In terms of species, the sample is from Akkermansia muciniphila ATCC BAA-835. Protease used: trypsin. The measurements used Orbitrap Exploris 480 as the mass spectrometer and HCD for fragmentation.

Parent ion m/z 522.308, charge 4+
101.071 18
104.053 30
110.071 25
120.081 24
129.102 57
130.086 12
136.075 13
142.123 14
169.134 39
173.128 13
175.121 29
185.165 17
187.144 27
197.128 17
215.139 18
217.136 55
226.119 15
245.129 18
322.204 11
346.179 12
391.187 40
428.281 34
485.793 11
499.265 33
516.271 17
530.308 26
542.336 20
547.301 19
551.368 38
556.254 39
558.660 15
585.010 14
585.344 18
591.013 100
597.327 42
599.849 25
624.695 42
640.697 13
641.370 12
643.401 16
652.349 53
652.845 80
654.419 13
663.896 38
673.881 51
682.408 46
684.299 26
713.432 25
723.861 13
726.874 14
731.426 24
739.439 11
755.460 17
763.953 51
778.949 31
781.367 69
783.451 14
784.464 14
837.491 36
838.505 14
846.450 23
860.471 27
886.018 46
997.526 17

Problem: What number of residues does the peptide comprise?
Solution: It contains 18 residues.

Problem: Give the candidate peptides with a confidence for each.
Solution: ITTPFTVKDIDVLPSKRR
Conf.: 0.99

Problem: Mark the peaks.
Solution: 591.013 (y15 3+), 763.953 (y13 2+), 886.018 (y15 2+), 624.695 (y16 3+), 663.896 (y11 2+), 837.491 (y14 2+), 428.281 (y7 2+), 175.121 (y1), 187.144 (a2), 713.432 (y12 2+), 599.849 (y10 2+), 120.081 (immonium F), 542.336 (y9 2+), 215.139 (b2), 197.128 (b2-H2O), 643.401 (y5), 558.660 (y14 3+), 346.179 (internal-TPF), 322.204 (y5 2+), 485.793 (y8 2+)

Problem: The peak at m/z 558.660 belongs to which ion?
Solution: The m/z 558.660 peak is y14 3+, meaning the last 14 residues (FTVKDIDVLPSKRR), charge 3+.

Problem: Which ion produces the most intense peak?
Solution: m/z 591.013 = y15 3+; the last 15 residues (PFTVKDIDVLPSKRR), charge 3+.